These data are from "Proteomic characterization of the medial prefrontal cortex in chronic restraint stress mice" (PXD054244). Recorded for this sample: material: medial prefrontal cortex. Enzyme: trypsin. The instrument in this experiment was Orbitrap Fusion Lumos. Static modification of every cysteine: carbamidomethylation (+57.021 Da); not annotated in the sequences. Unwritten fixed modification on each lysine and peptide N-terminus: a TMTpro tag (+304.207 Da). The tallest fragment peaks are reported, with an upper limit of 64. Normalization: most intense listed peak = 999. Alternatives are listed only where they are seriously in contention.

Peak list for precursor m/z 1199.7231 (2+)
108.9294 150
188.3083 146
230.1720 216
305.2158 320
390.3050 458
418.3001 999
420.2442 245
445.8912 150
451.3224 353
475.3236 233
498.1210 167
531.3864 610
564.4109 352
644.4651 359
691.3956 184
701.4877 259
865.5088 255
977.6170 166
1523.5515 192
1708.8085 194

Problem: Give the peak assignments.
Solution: y1 (451.32), y2 (564.41), y4 (865.51), b1 (418.30), b2 (531.39), b3 (644.47), b4 (701.49), b6 (977.62), a1 (390.31), whole tag (305.22)

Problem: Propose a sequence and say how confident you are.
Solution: LLIGFESGTVVLWDLK (confidence 0.99)

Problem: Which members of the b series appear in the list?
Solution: b1, b2, b3, b4 and b6.